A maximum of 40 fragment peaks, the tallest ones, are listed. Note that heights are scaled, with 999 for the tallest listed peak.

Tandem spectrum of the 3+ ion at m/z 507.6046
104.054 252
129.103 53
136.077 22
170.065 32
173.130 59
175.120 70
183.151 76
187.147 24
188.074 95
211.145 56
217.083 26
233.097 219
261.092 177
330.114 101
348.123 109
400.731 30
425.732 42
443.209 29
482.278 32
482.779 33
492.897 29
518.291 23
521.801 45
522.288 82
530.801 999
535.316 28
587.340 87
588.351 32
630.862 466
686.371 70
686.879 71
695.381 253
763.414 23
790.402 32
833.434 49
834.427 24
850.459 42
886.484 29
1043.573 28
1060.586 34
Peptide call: MESIPISVEGFRR
Est. probability: 0.99
Other candidates: none close
PTMs: none | Monoisotopic mass: 1519.7817 Da | From protein: Transcription elongation factor GreA (greA, A0A4P6HQN0) | Precursor neutral mass: 1519.792 Da
Assigned peaks: 530.801 y_9++, 630.862 y_11++, 695.381 y_12++, 104.054 M immonium, 233.097 a_2, 261.092 b_2, 348.123 b_3, 330.114 b_3-H2O, 587.340 y_10++, 522.288 y_9-NH3++, 183.151 int(IP-CO), 686.879 y_12-NH3++, 175.120 y_1, 686.371 y_12-H2O++, 211.145 int(IP), 833.434 y_7-NH3, 521.801 y_9-H2O++, 850.459 y_7, 425.732 y_7++, 1060.586 y_9, 482.779 y_8++ isotope, 482.278 y_8++, 535.316 y_4, 1043.573 y_9-NH3, 217.083 int(ES), 763.414 y_6, 518.291 y_4-NH3

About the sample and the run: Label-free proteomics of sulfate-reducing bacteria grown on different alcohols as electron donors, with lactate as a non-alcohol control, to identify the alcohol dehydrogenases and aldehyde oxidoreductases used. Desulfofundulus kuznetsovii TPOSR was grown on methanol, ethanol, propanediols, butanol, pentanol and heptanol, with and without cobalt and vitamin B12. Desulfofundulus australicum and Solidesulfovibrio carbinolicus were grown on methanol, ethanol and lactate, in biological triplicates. Cleaved with trypsin. Fragmentation was carried out by HCD, with Orbitrap Exploris 480 as the instrument.